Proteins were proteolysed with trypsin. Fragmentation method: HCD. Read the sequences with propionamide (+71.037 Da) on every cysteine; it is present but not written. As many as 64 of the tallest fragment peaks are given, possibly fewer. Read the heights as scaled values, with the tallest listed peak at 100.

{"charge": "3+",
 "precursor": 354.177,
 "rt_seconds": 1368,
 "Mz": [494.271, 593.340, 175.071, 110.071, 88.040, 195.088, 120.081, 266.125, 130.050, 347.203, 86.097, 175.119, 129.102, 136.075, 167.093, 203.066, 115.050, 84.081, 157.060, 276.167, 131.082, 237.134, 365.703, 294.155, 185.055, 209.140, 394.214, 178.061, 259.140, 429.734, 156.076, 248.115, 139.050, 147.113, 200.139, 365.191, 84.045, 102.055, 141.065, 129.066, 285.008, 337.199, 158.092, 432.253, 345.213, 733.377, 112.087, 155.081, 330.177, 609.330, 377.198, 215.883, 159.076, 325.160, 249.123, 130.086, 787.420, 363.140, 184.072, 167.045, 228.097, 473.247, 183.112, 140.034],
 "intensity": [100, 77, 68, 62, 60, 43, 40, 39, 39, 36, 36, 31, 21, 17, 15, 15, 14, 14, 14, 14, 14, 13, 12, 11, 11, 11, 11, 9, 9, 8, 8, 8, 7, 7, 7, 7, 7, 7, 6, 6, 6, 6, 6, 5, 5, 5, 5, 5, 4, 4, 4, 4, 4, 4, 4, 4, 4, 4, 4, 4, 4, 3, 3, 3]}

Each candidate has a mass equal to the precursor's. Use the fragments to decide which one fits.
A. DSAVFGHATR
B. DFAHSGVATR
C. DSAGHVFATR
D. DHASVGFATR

Option C. b and y ions with a match: 8 for A, 4 for B, 11 for C and 5 for D.

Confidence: confident, 99%
Peaks accounted for: {"88.04": "a1+", "110.07": "imm H", "112.09": "imm R-NH3", "120.08": "imm F", "129.07": "AG internal", "131.08": "SA-CO internal", "141.07": "SA-H2O internal", "158.09": "y1-NH3+", "159.08": "SA internal", "167.09": "GH-CO internal", "175.07": "a2+", "175.12": "y1+", "185.06": "b2-H2O+", "195.09": "GH internal", "203.07": "b2+", "209.14": "HV-CO internal", "237.13": "HV internal", "259.14": "y2-NH3+", "266.13": "AGH internal", "276.17": "y2+", "294.16": "GHV internal", "330.18": "y3-NH3+", "347.20": "y3+", "365.19": "AGHV internal", "365.70": "y6++", "394.21": "y7++", "429.73": "y8++", "473.25": "y9++", "494.27": "y4+", "593.34": "y5+", "787.42": "y7+"}